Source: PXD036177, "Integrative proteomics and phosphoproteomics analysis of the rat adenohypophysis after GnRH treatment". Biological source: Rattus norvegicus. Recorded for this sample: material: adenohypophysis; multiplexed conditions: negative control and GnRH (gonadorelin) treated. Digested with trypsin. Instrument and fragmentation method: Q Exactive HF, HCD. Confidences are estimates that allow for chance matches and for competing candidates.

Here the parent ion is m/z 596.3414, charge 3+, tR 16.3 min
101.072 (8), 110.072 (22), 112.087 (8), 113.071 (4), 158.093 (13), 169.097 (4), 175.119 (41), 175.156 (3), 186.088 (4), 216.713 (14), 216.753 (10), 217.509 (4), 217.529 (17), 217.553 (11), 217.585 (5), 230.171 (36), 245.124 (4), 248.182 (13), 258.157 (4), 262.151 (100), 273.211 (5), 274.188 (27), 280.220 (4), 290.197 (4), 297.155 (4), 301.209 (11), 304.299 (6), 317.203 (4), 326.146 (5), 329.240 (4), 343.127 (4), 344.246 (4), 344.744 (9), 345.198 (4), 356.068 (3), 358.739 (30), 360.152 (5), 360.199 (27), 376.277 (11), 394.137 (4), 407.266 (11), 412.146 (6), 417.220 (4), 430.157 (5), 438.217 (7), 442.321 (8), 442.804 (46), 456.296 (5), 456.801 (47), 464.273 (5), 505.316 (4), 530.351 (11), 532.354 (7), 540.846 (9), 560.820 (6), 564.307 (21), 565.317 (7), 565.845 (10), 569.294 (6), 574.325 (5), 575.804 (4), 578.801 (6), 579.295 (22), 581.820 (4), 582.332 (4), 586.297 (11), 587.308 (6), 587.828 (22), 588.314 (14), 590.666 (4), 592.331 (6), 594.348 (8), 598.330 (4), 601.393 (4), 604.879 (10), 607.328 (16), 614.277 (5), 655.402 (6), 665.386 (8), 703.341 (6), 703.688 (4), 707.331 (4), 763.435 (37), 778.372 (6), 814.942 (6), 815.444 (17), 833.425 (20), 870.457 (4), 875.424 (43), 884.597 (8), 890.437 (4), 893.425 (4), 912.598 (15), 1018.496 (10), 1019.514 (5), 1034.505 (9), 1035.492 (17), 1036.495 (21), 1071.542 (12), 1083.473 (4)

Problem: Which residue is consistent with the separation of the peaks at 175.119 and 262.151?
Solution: That is a gap of 87.032, so it matches serine (S) (residue mass 87.032).

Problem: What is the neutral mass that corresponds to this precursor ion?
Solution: The neutral mass is 1786.002 Da, from (m/z − 1.00728) × 3.

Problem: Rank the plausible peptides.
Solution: (tmt)-K(tmt)EPVPAQTTDSR (prob. 99%)

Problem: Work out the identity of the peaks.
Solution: imm(Q) 101.072; imm(R-NH3) 112.087; y1-NH3 158.093; y1 175.119; intact tag 230.171; y2-NH3 245.124; y2 262.151; int. PAQ 297.155; b2(2+) 358.739; y3-NH3 360.152; b3(2+) 407.266; y8(2+) 438.217; b4(2+) 456.801; b6(2+) 540.846; precursor-NH3(3+) 590.666; b7(2+) 604.879; int. PAQTTD 614.277; b8(2+) 655.402; y6 707.331; b10(2+) 763.435; y7 778.372; y8 875.424; a4 884.597; b4 912.598; y10 1071.542

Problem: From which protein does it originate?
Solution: Nucleoporin 214 (Nup214, D4ACK1), residues 1610 to 1621.

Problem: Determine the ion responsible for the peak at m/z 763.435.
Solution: mz=763.435; ion=b10(2+); description=the first 10 residues (KEPVPAQTTD), charge 2+